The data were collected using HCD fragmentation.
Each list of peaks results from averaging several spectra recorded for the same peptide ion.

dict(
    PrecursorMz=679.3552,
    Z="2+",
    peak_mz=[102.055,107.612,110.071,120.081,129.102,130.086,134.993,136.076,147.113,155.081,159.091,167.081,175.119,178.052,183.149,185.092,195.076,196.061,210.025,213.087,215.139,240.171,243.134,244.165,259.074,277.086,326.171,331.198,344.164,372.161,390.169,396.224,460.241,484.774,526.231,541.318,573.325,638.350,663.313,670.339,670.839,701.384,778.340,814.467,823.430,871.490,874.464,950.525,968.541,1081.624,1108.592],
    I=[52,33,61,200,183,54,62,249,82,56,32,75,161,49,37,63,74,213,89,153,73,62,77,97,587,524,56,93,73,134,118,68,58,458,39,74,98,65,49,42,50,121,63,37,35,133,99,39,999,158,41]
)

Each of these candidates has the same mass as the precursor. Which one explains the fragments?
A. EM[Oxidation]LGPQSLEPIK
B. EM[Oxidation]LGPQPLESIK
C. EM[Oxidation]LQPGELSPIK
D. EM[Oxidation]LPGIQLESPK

Best fit: D
Totals of matched b and y ions: 8 for A, 8 for B, 7 for C and 14 for D.

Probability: 0.99
Fragment ions: a1 (102.055), y1-H2O (129.102), y1-NH3 (130.086), y1 (147.113), int PG (155.081), int SP-H2O (167.081), int SP (185.092), b2-CH4SO (213.087), int LE-CO (215.139), int LE (243.134), y2 (244.165), b2-H2O (259.074), b2 (277.086), b3-CH4SO (326.171), y3 (331.198), b3-H2O (372.161), b3 (390.169), int PGIQ (396.224), y4 (460.241), y9++ (484.774), b5-H2O (526.231), y10++ (541.318), y5 (573.325), int PGIQLE (638.350), precursor-NH3++ (670.839), y6 (701.384), y7 (814.467), y8 (871.490), y9-H2O (950.525), y9 (968.541), y10 (1081.624)